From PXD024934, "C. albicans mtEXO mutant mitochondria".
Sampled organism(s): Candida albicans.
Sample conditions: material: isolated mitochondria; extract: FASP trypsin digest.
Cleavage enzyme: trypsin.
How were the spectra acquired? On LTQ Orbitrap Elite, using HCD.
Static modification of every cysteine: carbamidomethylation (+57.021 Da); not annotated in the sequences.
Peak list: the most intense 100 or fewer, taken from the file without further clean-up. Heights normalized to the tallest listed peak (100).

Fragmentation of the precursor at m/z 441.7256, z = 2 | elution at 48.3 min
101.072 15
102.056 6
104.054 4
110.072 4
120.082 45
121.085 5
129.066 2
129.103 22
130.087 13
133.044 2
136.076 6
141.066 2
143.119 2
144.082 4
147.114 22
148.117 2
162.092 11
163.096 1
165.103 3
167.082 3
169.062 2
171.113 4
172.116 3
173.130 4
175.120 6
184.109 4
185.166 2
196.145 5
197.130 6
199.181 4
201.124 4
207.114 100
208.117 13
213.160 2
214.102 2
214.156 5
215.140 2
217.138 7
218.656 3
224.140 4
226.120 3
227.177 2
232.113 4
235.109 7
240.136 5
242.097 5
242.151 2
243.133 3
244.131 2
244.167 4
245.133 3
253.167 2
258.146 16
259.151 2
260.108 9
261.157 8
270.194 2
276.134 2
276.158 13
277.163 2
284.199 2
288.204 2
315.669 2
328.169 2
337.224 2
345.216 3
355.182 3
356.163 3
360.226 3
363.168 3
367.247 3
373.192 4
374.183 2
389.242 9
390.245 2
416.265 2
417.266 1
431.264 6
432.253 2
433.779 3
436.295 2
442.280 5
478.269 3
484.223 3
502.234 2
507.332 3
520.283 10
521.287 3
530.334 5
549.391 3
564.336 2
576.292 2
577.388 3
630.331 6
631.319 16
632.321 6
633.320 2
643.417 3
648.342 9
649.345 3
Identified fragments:
101.07,immonium Q
102.06,immonium E
104.05,immonium M
120.08,immonium F
121.09,immonium F isotope
129.10,y1-H2O+
130.09,y1-NH3+
147.11,y1+
148.12,y1+ isotope
207.11,a2+
208.12,a2+ isotope
215.14,internal IE-CO
217.14,internal MI-CO
232.11,internal QM-CO
235.11,b2+
243.13,internal IE
245.13,internal MI
258.15,y2-H2O+
259.15,y2-H2O+ isotope
260.11,internal QM
276.13,internal FQ
276.16,y2+
277.16,y2+ isotope
315.67,y5-H2O++
363.17,b3+
373.19,internal QMI
389.24,y3+
390.25,y3+ isotope
502.23,internal QMIE
520.28,y4+
521.29,y4+ isotope
630.33,y5-H2O+
631.32,y5-NH3+
632.32,y5-NH3+ isotope
633.32,y5-NH3+ 2nd isotope
648.34,y5+
649.35,y5+ isotope
Match: SFQMIEK, almost certain, 99%
PTMs: none; Precursor error: +5.6 ppm; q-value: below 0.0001; From protein: Cytochrome c oxidase assembly protein COX20, mitochondrial (CAALFM_C702480WA, Q5AH72); Location: 131-137; Organism: Candida albicans; Neutral mass: 881.437 Da